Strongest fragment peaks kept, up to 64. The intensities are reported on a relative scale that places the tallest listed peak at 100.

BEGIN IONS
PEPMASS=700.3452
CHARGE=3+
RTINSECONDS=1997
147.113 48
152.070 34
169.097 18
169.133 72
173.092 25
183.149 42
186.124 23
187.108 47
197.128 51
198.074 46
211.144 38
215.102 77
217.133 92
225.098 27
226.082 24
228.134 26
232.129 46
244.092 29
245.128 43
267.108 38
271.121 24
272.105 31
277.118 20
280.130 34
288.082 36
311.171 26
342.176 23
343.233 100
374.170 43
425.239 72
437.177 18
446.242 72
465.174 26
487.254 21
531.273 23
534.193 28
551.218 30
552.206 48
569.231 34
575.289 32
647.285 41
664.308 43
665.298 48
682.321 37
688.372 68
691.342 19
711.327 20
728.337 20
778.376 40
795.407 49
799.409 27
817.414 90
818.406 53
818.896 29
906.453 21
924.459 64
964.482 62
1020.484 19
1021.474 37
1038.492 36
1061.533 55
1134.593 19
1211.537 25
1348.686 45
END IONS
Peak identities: y_1 +K at 147.113, y_3 +PV at 343.233, y_4 +C at 446.242, y_5 +E at 575.289, y_6 +L at 688.372, y_7 +E at 817.414, y_8 +F at 964.482, y_9 +P at 1061.533, y_9^2 at 531.273, b_5 at 569.231, b_6 +I at 682.321, b_7 +L at 795.407, b_10 +AGD at 1038.492, y_7-18 at 799.409, b_4-17 at 465.174, b_5-18 at 551.218, b_5-17 at 552.206, b_6-18 at 664.308, b_6-17 at 665.298, b_7-17 at 778.376, b_10-18 at 1020.484, b_10-17 at 1021.474, internal PV-28 at 169.133, internal PV at 197.128, internal PF-28 at 217.133, internal HS at 225.098, internal AGD at 244.092, internal PF at 245.128, internal EH at 267.108, internal FE at 277.118, internal PFE at 374.170, internal PFEL at 487.254
Rank 1: QSEHSILAGDPFELECPVK [99%]
Molecular formula: C92H143N23O31S
Calculated monoisotopic mass: 2098.0041 Da
Precursor mass error: +4.6 ppm
Bond coverage: 11 of 18
Protein match: B- and T-lymphocyte attenuator (BTLA, Q7Z6A9)
Residues: 43-61

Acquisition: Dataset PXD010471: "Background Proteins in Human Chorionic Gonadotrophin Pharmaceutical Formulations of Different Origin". The sample was sourced from Homo sapiens. Protein digestion was performed with trypsin. How were the spectra acquired? On Q Exactive, using HCD.